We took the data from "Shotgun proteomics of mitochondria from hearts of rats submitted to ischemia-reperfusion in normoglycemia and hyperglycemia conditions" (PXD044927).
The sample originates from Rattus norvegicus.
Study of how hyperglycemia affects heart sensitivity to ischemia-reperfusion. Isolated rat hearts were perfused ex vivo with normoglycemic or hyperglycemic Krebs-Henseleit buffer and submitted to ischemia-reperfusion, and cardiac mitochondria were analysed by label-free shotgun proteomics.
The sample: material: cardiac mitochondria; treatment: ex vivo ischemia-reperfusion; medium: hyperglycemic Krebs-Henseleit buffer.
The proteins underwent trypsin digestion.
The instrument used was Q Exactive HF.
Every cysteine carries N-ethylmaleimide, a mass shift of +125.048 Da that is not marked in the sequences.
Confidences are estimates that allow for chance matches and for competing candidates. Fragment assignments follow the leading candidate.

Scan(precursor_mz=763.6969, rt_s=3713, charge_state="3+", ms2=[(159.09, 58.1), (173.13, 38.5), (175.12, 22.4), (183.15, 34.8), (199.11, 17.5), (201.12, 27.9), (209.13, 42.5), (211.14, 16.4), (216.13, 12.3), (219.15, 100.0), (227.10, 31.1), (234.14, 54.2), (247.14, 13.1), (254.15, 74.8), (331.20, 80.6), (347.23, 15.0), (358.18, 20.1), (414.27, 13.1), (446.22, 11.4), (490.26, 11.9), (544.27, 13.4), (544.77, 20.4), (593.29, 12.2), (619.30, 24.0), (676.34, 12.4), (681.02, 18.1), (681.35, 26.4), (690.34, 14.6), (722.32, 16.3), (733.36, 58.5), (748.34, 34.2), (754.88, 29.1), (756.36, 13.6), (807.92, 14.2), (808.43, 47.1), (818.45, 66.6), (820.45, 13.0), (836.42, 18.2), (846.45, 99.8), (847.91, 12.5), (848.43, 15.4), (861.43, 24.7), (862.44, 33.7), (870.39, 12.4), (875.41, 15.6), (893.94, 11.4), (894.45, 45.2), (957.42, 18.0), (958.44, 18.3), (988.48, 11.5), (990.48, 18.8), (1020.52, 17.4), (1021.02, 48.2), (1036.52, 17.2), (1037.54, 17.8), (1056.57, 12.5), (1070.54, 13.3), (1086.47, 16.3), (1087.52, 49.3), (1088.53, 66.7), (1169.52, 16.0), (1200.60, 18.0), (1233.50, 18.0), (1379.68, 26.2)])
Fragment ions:
mz,ion
234.14,y2 +SK
331.20,y3 +P
446.22,y4 +D
593.29,y5 +F
756.36,y6 +Y
870.39,y7 +N
957.42,y8 +S
1086.47,y9 +E
1233.50,y10 +M(ox)
722.32,y12(2+) +PI
676.34,b5
733.36,b6 +G
846.45,b7 +L
1056.57,b9 +PI
216.13,y2-H2O
358.18,b6-H2O(2+)
818.45,a7
Possible peptides:
1. YRELNGLPIM(ox)ESNYFDPSK (firm, 99%)
Modifications: oxidation on M10
Monoisotopic mass: 2288.0783 Da
Matched intensity: 29%
Bond coverage: 12 of 18
Protein's organism: Rattus norvegicus
Precursor neutral mass: 2288.069 Da